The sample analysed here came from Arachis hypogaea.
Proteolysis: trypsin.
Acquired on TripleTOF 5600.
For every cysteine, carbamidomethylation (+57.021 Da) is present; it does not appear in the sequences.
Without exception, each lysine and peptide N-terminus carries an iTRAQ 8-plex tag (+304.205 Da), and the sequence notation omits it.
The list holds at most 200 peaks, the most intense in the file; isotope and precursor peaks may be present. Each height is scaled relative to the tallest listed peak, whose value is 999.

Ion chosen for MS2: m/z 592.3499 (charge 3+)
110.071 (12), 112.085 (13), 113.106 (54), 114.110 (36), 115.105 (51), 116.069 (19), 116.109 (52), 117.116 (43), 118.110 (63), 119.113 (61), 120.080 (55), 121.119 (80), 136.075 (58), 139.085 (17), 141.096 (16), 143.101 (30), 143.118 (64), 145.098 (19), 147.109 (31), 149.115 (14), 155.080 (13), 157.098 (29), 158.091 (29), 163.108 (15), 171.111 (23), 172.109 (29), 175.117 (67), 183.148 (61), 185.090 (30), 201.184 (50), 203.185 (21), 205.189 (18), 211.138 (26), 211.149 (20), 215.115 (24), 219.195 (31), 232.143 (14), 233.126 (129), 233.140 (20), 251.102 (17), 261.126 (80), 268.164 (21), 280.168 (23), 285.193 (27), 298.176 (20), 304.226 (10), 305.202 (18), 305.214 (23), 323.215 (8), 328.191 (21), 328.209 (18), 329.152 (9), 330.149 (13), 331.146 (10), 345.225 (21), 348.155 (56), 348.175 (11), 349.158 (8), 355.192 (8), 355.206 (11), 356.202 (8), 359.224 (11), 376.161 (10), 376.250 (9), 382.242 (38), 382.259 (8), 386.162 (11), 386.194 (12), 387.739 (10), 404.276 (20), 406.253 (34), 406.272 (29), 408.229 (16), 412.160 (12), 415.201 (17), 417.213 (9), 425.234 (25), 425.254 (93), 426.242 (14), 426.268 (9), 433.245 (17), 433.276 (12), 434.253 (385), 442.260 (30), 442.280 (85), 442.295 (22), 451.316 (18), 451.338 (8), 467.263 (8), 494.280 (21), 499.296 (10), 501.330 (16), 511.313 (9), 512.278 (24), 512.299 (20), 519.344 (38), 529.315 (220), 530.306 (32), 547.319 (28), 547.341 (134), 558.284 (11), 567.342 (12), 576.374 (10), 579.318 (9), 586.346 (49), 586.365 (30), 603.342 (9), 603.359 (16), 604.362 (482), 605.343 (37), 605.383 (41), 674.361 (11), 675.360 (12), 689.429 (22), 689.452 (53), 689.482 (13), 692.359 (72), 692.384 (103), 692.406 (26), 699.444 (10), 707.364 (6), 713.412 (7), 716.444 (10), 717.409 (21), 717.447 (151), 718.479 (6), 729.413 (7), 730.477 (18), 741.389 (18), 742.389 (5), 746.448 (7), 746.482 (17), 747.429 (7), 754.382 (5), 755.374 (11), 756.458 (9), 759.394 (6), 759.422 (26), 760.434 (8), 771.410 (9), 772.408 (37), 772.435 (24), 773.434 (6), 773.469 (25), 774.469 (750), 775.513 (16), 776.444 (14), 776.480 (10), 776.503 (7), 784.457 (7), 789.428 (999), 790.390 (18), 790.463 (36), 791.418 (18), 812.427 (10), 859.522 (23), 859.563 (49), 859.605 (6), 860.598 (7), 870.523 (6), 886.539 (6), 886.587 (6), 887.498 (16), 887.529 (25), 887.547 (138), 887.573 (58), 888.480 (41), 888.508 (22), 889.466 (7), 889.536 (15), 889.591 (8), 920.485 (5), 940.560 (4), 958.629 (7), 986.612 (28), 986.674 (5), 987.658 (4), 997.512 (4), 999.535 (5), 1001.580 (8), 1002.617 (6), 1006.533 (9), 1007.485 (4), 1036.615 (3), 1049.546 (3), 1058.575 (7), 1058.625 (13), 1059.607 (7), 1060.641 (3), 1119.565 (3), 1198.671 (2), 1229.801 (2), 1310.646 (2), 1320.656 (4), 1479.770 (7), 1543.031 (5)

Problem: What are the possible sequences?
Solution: ELGIGIVPYSPLGR (prob. 99%)

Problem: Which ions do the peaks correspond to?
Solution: y1 = 175.117, y2 = 232.143, y3 = 345.225, y4 = 442.280, y5 = 529.315, y6 = 692.384, y7 = 789.428, y8 = 888.480, y9 = 1001.580, y11^2 = 586.346, b1 = 434.253, b2 = 547.341, b3 = 604.362, b4 = 717.447, b5 = 774.469, b6 = 887.547, b7 = 986.612, y1-17 = 158.091, y2-17 = 215.115, y4-17 = 425.254, y5-17 = 512.278, y6-18 = 674.361, y6-17 = 675.360, y7-18 = 771.410, y7-17 = 772.408, b4-18 = 699.444, b5-18 = 756.458, a1 = 406.253, a2 = 519.344, a3 = 576.374, a4 = 689.452, a6 = 859.563, a7 = 958.629, LG-28 internal = 143.118, SP-28 internal = 157.098, LG internal = 171.111, SP internal = 185.090, YS internal = 251.102, PY internal = 261.126, PLG internal = 268.164, SPL-18 internal = 280.168, SPL internal = 298.176, PYS internal = 348.155, immonium Y = 136.075, cleaved tag = 305.214, reporter ion = 113.106, reporter ion = 114.110, reporter ion = 115.105, reporter ion = 116.109, reporter ion = 117.116, reporter ion = 118.110, reporter ion = 119.113, reporter ion = 121.119, PYS internal M+1 = 349.158

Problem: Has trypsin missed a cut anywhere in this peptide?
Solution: Missed sites: 0.

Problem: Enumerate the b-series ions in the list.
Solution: b1, b2, b3, b4, b5, b6 and b7.

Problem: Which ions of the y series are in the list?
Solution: y1, y2, y3, y4, y5, y6, y7, y8, y9 and y11.

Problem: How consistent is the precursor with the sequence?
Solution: The theoretical value, m/z 592.3505, yields a relative error of -1.0 ppm.